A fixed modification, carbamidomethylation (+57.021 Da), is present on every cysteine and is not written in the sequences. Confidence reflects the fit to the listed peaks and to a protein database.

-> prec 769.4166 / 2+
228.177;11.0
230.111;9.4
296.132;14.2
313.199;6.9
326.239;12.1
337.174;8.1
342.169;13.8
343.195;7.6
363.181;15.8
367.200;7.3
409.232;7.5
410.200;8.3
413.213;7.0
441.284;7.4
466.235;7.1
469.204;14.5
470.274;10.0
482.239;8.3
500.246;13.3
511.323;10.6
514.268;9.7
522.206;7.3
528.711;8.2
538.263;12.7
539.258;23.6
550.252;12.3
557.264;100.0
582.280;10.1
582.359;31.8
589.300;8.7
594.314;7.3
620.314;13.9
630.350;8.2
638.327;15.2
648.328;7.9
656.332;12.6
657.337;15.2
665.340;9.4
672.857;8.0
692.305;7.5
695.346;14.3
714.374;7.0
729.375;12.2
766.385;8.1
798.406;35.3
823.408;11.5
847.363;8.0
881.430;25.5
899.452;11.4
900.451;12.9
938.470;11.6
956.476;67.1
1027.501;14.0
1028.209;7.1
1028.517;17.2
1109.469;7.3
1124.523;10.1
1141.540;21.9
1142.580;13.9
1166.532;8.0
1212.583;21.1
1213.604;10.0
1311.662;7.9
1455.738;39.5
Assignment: LLVANAGTAAVGHTDK
Probability correct: 99%
PTMs: none | Elemental formula: C66H112N20O22 | Calculated monoisotopic mass: 1536.8260 Da | Error: -4.8 ppm | Cleavages seen: 11 of 15 | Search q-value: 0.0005 | Species: Mus musculus | Order taken from the database: T14-K16
Assignments:
m/z 363.181: y3
m/z 500.246: y4
m/z 557.264: y5
m/z 656.332: y6
m/z 798.406: y8
m/z 899.452: y9
m/z 956.476: y10
m/z 1027.501: y11
m/z 514.268: y11(2+)
m/z 1141.540: y12
m/z 1212.583: y13
m/z 1311.662: y14
m/z 326.239: b3
m/z 511.323: b5
m/z 582.359: b6
m/z 482.239: y4-H2O
m/z 539.258: y5-H2O
m/z 638.327: y6-H2O
m/z 881.430: y9-H2O
m/z 938.470: y10-H2O
m/z 1124.523: y12-NH3
m/z 630.350: b14-NH3(2+)
m/z 230.111: int(AGT)
m/z 296.132: int(GHT)
m/z 343.195: int(TAAV)
m/z 900.451: y9 isotope

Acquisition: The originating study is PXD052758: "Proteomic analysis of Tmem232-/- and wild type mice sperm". Sample: Mus musculus. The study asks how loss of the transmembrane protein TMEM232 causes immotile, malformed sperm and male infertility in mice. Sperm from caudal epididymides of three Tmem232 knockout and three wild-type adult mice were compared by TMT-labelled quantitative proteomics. Enzyme used for proteolysis: trypsin. The peptides were measured on timsTOF Pro. Note that fragments of known charge are reported as if singly charged.